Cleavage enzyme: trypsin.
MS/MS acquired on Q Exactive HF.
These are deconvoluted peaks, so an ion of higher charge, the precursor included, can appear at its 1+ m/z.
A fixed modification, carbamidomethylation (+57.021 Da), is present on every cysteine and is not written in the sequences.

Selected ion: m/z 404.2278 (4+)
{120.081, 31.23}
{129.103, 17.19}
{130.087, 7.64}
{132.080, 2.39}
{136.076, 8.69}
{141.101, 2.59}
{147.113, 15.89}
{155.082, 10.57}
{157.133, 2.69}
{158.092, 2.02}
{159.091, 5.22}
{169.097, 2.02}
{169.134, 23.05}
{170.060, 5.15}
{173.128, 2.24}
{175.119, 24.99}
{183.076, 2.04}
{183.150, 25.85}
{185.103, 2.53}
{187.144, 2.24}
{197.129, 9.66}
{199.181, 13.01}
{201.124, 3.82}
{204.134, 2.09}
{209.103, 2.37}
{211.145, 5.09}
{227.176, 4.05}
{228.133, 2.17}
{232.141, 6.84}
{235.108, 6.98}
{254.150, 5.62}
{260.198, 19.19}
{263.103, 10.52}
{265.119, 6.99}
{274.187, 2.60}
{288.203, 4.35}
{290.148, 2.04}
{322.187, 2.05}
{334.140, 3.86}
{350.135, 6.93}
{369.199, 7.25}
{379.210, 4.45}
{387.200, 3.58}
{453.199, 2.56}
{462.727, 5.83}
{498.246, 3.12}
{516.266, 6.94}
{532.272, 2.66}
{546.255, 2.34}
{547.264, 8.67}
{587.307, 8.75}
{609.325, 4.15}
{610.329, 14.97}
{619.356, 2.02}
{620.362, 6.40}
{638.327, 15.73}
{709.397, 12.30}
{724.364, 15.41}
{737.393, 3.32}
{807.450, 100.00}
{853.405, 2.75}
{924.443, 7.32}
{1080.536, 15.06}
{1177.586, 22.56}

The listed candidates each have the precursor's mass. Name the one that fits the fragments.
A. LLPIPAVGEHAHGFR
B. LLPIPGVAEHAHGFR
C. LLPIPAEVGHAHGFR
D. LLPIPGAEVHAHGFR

Option B. Matched b and y ion counts: 10 for A, 12 for B, 9 for C and 9 for D.

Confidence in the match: 0.99
Fragment annotation: immonium F at 120.081, y1-NH3 at 158.092, y1 at 175.119, a2 at 199.181, b2 at 227.176, internal GVA at 228.133, internal PGV at 254.150, y2 at 322.187, y3 at 379.210, y8^2 at 462.727, y4 at 516.266, y5 at 587.307, y6 at 724.364, parent^2 at 807.450, y7 at 853.405, y8 at 924.443, y10 at 1080.536, y11 at 1177.586